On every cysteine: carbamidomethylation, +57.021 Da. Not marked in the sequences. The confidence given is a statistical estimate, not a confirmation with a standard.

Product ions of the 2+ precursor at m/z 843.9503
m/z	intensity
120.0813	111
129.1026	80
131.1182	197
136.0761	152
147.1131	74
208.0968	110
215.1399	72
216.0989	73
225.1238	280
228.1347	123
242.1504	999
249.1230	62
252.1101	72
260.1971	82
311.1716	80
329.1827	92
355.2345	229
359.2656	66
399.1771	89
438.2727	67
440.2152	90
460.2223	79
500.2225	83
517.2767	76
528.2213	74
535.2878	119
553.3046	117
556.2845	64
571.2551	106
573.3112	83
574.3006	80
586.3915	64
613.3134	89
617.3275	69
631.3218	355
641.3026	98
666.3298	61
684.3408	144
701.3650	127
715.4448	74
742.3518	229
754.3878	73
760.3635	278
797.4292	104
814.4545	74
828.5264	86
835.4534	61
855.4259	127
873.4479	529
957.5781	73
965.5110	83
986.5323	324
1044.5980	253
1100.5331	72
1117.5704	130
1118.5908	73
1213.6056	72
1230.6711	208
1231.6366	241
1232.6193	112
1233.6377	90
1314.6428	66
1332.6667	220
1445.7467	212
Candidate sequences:
  LQLTNMIIEGGHFTL (0.99)
Elemental formula: C76H123N19O22S; Error: +2.9 ppm; Taxon: Homo sapiens; Precursor neutral mass: 1685.886 Da; Order not shown by the fragments: L1-Q2, T4-N5, H12-L15
Fragment annotation:
120.0813  imm. F
215.1399  y2-H2O
216.0989  internal TN
225.1238  b2-NH3
242.1504  b2
249.1230  internal FT
252.1101  internal GGH
311.1716  internal LTN-H2O
329.1827  internal LTN
355.2345  b3
399.1771  internal GGHF
438.2727  b4-H2O
460.2223  internal LTNM
517.2767  y4
553.3046  b5-NH3
556.2845  y5-H2O
574.3006  y5
613.3134  y6-H2O
631.3218  y6
684.3408  b6-NH3
701.3650  b6
742.3518  y7-H2O
760.3635  y7
797.4292  b7-NH3
814.4545  b7
873.4479  y8
986.5323  y9
1117.5704  y10
1213.6056  y11-H2O
1314.6428  y12-H2O
1332.6667  y12
1445.7467  y13

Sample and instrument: In terms of species, the sample is from Homo sapiens. MS/MS fragmentation: HCD.